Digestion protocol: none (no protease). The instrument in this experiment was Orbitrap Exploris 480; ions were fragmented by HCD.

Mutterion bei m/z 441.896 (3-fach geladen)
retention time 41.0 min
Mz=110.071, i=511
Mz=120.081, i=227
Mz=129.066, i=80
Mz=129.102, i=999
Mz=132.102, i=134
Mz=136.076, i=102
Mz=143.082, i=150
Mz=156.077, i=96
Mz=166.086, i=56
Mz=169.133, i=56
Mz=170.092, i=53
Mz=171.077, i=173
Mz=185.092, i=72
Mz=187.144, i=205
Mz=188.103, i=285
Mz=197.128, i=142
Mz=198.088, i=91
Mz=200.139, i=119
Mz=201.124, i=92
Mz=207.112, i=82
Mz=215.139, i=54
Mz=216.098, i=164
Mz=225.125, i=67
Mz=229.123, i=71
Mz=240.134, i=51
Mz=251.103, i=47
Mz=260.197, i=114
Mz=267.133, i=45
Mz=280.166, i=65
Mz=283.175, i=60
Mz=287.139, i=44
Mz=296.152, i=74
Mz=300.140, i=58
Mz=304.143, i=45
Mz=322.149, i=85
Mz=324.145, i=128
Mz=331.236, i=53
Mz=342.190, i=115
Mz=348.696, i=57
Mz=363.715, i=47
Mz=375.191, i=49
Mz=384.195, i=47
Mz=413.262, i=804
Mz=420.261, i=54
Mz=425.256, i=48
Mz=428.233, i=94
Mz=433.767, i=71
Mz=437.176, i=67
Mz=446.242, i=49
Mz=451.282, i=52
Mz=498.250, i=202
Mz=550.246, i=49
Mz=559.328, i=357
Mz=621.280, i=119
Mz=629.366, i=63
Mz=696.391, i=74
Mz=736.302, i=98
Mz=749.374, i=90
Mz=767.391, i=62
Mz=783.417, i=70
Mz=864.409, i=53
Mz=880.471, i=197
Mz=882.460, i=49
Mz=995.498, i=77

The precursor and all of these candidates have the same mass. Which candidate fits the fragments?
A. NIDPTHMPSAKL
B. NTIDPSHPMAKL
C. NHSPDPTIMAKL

B, which is NTIDPSHPMAKL. The b and y ion matches total 4 for A, 12 for B and 3 for C.

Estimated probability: 99%
Fragment assignments:
132.102 y1
260.197 y2
331.236 y3
559.328 y5
280.166 y5^2+
696.391 y6
348.696 y6^2+
783.417 y7
880.471 y8
995.498 y9
498.250 y9^2+
216.098 b2
198.088 b2-18
188.103 a2
300.140 internal-PMA
304.143 internal-PSH-18
322.149 internal-PSH
428.233 internal-PMAK
437.176 internal-DPSH
550.246 internal-PSHPM
621.280 internal-PSHPMA
110.071 H immonium